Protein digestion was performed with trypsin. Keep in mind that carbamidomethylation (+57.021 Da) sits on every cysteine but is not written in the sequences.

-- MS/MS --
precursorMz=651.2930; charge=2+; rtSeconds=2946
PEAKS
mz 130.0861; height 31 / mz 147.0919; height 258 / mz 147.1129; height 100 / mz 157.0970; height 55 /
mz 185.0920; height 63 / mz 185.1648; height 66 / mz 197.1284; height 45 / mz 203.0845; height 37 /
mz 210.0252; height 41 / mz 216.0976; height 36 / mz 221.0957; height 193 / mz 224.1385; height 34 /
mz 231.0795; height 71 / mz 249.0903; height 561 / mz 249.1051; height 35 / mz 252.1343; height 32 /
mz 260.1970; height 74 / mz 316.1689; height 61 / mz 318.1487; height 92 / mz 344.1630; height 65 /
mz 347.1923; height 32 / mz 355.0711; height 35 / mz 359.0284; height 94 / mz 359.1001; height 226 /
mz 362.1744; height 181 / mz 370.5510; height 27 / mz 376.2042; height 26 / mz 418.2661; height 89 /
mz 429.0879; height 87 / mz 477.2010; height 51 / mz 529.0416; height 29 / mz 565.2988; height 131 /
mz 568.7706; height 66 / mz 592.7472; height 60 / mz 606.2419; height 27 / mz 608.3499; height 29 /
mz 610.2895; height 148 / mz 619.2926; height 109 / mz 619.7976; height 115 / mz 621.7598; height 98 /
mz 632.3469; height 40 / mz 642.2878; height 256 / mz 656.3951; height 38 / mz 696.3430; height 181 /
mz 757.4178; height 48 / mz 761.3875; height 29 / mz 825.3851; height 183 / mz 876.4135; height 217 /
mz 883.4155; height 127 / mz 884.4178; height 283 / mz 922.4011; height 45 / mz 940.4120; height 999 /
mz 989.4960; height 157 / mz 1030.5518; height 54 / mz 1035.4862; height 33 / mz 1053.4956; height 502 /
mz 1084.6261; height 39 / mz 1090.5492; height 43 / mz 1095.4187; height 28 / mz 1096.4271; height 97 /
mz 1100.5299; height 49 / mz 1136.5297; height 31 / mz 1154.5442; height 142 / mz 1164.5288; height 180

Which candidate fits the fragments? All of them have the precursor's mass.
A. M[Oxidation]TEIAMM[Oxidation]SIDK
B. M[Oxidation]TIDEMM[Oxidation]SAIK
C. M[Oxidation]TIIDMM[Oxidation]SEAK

B: M[Oxidation]TIDEMM[Oxidation]SAIK. b and y ions matched to peaks: 4 for A, 13 for B and 7 for C.

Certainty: 0.95
Peaks accounted for: y1 at 147.1129 | y2 at 260.1970 | y4 at 418.2661 | y5 at 565.2988 | y6 at 696.3430 | y7 at 825.3851 | y8 at 940.4120 | y9 at 1053.4956 | y10 at 1154.5442 | b2 at 249.0903 | b3 at 362.1744 | b4 at 477.2010 | b5 at 606.2419 | y1-NH3 at 130.0861 | y6-CH4SO at 632.3469 | y7-CH4SO at 761.3875 | y8-CH4SO at 876.4135 | y8-H2O at 922.4011 | y9-CH4SO at 989.4960 | y9-H2O at 1035.4862 | y10-CH4SO at 1090.5492 | y10-H2O at 1136.5297 | y10-H2O²⁺ at 568.7706 | b2-CH4SO at 185.0920 | b2-H2O at 231.0795 | b3-H2O at 344.1630 | a2 at 221.0957 | prec-CH4SO²⁺ at 619.2926 | prec-H2O²⁺ at 642.2878 | prec-CH4SO²⁺ M+1 at 619.7976